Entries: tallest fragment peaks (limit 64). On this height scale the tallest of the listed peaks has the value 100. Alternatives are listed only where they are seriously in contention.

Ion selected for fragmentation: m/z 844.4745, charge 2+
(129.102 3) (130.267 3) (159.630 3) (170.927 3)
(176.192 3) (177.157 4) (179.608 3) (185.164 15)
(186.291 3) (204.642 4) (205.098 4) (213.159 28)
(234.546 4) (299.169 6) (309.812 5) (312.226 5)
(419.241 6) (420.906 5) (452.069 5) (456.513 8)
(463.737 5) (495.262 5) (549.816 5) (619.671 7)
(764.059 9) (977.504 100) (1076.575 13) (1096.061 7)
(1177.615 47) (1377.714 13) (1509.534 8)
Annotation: 419.241 = y3 +LMR | 977.504 = y9 | 1076.575 = y10 +V | 1177.615 = y11 +T | 213.159 = b2 +VL | 312.226 = b3 +V | 185.164 = a2 | 299.169 = VAQ internal
Best match: VLVAQTVGSSLVDLMR, probability 0.90
PTMs: none
Formula: C73H130N20O23S
Precursor error: +0.4 ppm
Share of listed intensity explained: 65%
Cleavages seen: 6 of 15
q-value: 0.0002
From protein: U-box domain-containing protein 44 (PUB44, Q9LM76)
Location: 306-321
Observed mass: 1686.934 Da
Order not fixed by the main ion series: V1-L2, A4-Q5, G8-D13, L14-R16

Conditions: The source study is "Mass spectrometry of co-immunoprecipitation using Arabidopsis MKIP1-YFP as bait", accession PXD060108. The sample was obtained from Arabidopsis thaliana. The sample: strain: Col-0; extract: anti-YFP co-immunoprecipitate. Protease: trypsin. These spectra were measured on Q Exactive. Charge deconvolution was applied to those fragments whose charge was readable.